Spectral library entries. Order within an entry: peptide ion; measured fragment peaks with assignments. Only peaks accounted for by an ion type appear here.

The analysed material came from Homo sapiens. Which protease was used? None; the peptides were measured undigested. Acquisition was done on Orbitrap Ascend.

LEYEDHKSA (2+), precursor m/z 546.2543
    (110.071 50) "imm. H"
    (136.076 242) "imm. Y"
    (177.087 44) "y_2"
    (215.139 460) "a_2"
    (225.098 27) "int DH-CO"
    (243.134 283) "b_2"
    (253.093 37) "int DH"
    (265.119 26) "int EY-CO"
    (266.162 49) "int HK"
    (293.114 123) "int EY"
    (305.183 35) "y_3"
    (406.197 27) "b_3"
    (442.242 107) "y_4"
    (557.268 83) "y_5"
    (668.299 45) "y_6-H2O"
    (686.312 116) "y_6"
    (831.366 114) "y_7-H2O"
    (849.375 1000) "y_7"
    (915.428 74) "b_7"
    (960.403 242) "y_8-H2O"
    (978.417 266) "y_8"
    (1002.453 43) "b_8"
    (1091.499 807) "precursor"
Est. probability: 99%